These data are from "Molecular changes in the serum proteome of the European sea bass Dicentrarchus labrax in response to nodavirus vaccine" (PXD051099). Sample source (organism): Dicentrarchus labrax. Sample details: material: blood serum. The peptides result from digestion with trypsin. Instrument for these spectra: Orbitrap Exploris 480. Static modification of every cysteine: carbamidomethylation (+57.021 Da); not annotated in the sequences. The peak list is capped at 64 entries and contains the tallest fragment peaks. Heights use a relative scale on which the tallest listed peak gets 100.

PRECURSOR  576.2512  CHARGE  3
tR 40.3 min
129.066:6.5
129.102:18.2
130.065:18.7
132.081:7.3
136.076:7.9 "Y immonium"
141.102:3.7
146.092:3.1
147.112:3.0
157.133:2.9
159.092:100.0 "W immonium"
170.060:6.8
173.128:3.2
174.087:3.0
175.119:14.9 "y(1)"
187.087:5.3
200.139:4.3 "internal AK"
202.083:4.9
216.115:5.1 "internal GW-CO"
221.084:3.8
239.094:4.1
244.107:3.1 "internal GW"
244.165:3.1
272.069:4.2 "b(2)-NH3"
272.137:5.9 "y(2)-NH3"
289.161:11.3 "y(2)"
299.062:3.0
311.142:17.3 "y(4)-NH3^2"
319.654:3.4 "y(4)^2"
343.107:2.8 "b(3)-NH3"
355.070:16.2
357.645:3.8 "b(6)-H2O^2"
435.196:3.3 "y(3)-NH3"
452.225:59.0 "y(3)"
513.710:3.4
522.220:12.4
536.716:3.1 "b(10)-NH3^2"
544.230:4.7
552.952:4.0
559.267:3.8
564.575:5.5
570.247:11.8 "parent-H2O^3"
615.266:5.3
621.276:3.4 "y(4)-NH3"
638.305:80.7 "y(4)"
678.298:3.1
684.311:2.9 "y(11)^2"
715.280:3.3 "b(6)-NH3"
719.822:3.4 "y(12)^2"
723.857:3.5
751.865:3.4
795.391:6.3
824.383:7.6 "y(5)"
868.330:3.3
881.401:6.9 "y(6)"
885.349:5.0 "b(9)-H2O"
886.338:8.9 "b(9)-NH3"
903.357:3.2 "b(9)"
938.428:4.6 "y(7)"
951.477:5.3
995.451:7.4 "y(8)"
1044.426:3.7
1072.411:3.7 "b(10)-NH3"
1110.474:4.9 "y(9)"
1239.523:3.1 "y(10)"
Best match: QCAKEDGGGWWYNR, 99%
Modifications: only the fixed ones
Matched intensity: 69%
Taxon: Dicentrarchus labrax
Precursor neutral mass: 1725.732 Da
Residues the ladder does not order: Q1-C2